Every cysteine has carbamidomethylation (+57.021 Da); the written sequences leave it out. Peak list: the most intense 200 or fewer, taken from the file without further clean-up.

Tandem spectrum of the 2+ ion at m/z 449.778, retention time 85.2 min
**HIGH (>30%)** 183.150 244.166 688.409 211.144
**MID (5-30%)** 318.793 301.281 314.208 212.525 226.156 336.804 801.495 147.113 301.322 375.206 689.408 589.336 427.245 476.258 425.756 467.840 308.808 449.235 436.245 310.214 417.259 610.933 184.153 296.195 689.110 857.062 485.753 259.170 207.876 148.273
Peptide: PIVLTMPK
Conf.: very high
Calculated mass: 897.5358 Da
Share of listed intensity explained: 67%
Bonds covered: 7 of 7
Protein: Cartilage intermediate layer protein 1 (CILP, O75339)
Specificity: one end was not made by the enzyme
Marked peaks: {"147.113": "y1", "183.150": "a2", "184.153": "a2 iso1", "211.144": "b2", "226.156": "y2-H2O", "244.166": "y2", "296.195": "int. VLT-H2O", "310.214": "b3", "314.208": "int. VLT", "375.206": "y3", "476.258": "y4", "589.336": "y5", "688.409": "y6", "689.408": "y6 iso1", "801.495": "y7"}

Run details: Species: Homo sapiens. Recorded for this sample: material: articular cartilage; clinical group: normal (Collins grade 0-1); treatment: no treatment; time: 21 days culture; medium: low-glucose phenol red-free DMEM. The protease used was trypsin. The peptide ions were fragmented by HCD; the mass spectrometer was Q Exactive HF-X.